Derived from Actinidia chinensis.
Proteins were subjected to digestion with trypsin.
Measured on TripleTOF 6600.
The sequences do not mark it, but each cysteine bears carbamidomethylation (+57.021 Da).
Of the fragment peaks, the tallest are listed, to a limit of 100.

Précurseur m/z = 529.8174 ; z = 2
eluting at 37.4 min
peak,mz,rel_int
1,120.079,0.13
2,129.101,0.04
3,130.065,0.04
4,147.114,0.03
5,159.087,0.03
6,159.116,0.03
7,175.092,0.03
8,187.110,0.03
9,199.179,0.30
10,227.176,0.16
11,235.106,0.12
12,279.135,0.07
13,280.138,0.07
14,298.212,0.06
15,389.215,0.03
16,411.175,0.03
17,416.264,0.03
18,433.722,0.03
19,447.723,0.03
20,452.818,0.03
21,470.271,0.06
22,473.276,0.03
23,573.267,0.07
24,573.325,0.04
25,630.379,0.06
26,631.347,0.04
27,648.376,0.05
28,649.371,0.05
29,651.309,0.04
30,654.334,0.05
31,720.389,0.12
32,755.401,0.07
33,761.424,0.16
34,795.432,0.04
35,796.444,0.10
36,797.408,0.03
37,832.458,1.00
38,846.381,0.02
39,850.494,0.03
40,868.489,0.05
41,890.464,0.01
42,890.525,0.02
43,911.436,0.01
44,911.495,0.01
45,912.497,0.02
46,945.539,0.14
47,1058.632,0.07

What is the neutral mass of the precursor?
It is 1057.620 Da, since (m/z − 1.00728) × 2 gives that value.

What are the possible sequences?
LLAMEQLLK
Estimated confidence: high

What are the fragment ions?
y1-H2O = 129.101 | y1 = 147.114 | a2 = 199.179 | b2 = 227.176 | b3 = 298.212 | y8 2+ = 473.276 | y5 = 630.379 | y6 = 761.424 | y7 = 832.458 | y8 = 945.539 | precursor = 1058.632

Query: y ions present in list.
y1, y5, y6, y7 and y8.

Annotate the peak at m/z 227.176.
m/z 227.176 is b2: the first 2 residues (LL), charge 1+.